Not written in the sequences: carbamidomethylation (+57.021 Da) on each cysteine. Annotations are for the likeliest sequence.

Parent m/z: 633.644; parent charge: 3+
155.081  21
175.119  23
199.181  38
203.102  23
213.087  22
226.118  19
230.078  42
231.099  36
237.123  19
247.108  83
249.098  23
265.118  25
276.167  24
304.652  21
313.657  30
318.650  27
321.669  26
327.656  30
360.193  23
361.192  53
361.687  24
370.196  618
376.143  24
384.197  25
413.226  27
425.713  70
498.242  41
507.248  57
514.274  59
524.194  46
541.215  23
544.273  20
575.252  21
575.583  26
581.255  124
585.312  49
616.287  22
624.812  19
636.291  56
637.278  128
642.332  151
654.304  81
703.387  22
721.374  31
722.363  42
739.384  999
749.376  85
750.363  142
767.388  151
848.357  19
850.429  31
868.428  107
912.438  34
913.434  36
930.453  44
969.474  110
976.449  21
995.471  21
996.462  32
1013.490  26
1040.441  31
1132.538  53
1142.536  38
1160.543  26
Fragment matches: 175.12 -> y1, 276.17 -> y2, 413.23 -> y3, 514.27 -> y4, 585.31 -> y5, 642.33 -> y6, 321.67 -> y6(2+), 739.38 -> y7, 370.20 -> y7(2+), 868.43 -> y8, 969.47 -> y9, 1132.54 -> y10, 541.22 -> b4, 654.30 -> b5, 327.66 -> b5(2+), 767.39 -> b6, 384.20 -> b6(2+), 930.45 -> b7, 1160.54 -> b9, 721.37 -> y7-H2O, 722.36 -> y7-NH3, 361.19 -> y7-H2O(2+), 361.69 -> y7-NH3(2+), 425.71 -> y8-H2O(2+), 249.10 -> b2-NH3, 524.19 -> b4-NH3, 636.29 -> b5-H2O, 637.28 -> b5-NH3, 318.65 -> b5-H2O(2+), 703.39 -> b6-CH4SO, 749.38 -> b6-H2O, 750.36 -> b6-NH3, 912.44 -> b7-H2O, 1013.49 -> b8-H2O, 507.25 -> b8-H2O(2+), 1142.54 -> b9-H2O, 155.08 -> internal PG, 203.10 -> internal TE-CO, 213.09 -> internal TE-H2O, 226.12 -> internal PGA, 231.10 -> internal TE, 237.12 -> internal YT-CO, 247.11 -> internal YT-H2O, 265.12 -> internal YT, 913.43 -> b7-H2O iso1
Call: QHM[Oxidation]QLLYTEPGATHTR 0.99
Modified residues: oxidation on M3; Molecular formula: C81H127N25O26S; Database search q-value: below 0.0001; Source protein: Collagen type XVIII alpha 1 chain (COL18A1, F1N6W9); Position in protein: 566-581; Taxon: Bos taurus; Measured neutral mass: 1897.910 Da; Residues whose order the peaks leave open: Q1-Q4

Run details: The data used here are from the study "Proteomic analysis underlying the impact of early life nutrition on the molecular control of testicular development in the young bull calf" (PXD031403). The sample originates from Bos taurus. Testis tissue homogenized, digested with PreOmics iST kit; label-free DDA on Q Exactive HF-X with M-Class UPLC, C18 column, 85 min gradient. Recorded for this sample: material: testes parenchyma. The digesting enzyme was trypsin. The method of fragmentation was HCD.